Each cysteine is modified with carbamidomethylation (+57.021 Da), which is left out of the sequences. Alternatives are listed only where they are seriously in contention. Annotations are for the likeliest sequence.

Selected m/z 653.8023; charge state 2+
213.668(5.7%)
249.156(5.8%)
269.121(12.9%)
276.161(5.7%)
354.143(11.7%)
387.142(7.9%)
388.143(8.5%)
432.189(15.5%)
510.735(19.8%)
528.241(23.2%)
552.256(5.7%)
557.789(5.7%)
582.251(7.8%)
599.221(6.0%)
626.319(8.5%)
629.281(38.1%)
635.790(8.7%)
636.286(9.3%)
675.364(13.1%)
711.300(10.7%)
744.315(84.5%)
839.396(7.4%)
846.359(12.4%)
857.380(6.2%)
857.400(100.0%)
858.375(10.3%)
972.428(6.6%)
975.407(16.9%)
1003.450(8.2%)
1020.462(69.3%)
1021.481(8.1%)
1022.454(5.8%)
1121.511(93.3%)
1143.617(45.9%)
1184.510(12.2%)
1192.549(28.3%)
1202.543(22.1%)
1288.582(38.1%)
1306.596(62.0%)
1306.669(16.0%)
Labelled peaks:
y_4	528.24
y_6 +DT	744.32
y_7 +L	857.40
y_8 +Y	1020.46
y_8(2+)	510.74
y_9 +T	1121.51
y_10 +A	1192.55
y_7-H2O	839.40
y_9-H2O(2+)	552.26
b_3-H2O	269.12
b_4-H2O	432.19
precursor	1306.60
int DTH	354.14
First choice: NATYLDTHDEK (prob. 0.99)
Elemental formula: C55H83N15O22
Calculated monoisotopic mass: 1305.5837 Da
Error: +4.8 ppm
Intensity explained: 60%
Cleavages seen: 6 of 10
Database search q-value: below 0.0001
Measured neutral mass: 1305.590 Da
Stretches of unproven order: D6-T7, H8-K11

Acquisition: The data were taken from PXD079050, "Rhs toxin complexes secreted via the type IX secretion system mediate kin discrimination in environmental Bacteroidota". The specimen is from Chryseobacterium nematophagum. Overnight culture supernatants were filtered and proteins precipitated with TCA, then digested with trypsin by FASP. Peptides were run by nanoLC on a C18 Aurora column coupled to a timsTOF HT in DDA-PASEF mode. Enzyme: trypsin. Recorded on timsTOF HT.